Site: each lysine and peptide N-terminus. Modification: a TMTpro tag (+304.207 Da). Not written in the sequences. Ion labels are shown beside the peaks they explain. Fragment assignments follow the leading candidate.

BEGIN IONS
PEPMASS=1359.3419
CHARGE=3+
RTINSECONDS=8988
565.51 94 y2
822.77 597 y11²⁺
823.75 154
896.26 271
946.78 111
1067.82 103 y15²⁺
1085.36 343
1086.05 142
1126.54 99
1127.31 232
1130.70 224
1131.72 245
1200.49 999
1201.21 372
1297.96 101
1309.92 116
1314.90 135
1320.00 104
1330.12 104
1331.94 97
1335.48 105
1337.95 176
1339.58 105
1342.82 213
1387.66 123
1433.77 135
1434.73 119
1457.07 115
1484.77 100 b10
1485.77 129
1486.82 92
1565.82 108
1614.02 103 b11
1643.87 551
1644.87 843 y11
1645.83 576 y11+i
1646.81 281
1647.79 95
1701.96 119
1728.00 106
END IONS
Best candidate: EIIQQGPDWLELSEMTEQPDYDLETFVNK, probability 0.60
Measured neutral mass: 4075.004 Da

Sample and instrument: Sample source (organism): Homo sapiens. Conditions of this sample: strain: HEK293T; material: cultured cells; extract: AHA-labelled newly synthesized proteins, streptavidin enrichment. Proteins were proteolysed with trypsin. The spectra come from Orbitrap Fusion Lumos, and fragmentation was by CID. The fragment scans are low resolution (about ±0.5 m/z).